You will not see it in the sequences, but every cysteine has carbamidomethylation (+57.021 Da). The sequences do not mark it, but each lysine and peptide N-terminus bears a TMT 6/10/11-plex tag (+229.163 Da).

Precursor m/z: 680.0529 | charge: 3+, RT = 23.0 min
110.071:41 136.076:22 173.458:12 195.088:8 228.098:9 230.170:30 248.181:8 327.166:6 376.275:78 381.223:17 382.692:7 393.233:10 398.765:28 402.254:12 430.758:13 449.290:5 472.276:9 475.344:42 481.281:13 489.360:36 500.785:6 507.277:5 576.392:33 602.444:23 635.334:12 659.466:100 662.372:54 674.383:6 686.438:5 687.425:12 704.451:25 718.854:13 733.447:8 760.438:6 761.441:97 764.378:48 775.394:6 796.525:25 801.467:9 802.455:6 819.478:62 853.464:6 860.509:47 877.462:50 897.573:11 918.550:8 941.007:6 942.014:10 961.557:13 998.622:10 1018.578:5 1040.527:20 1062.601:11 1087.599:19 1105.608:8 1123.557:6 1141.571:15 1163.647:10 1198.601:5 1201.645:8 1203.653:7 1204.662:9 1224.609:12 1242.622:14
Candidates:
  YNQELYTTHGLIK, confident, 99%
Modifications: only the fixed ones
Monoisotopic mass: 2037.1301 Da
Precursor mass error: +3.3 ppm
Explained intensity: 49%
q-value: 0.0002
Residues whose order the peaks leave open: none
Peak labels: y1 (376.275); y2 (489.360); y3 (602.444); y4 (659.466); y5 (796.525); y5^2 (398.765); y6 (897.573); y6^2 (449.290); y7 (998.622); b1 (393.233); b2 (507.277); b3 (635.334); b4 (764.378); b5 (877.462); b6 (1040.527); b7 (1141.571); b8 (1242.622); b10^2 (718.854); b11^2 (775.394); b7-H2O (1123.557); b8-H2O (1224.609); int. HG (195.088); immonium H (110.071); immonium Y (136.076); tag ion (230.170)

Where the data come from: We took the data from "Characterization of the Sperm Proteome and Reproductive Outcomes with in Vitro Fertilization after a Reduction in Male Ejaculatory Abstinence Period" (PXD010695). The biological material was derived from Homo sapiens. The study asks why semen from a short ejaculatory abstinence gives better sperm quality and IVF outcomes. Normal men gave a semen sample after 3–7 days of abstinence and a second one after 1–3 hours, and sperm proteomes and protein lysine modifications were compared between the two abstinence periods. Peptides were produced with trypsin as the protease. MS/MS on Orbitrap Fusion, fragmentation by HCD.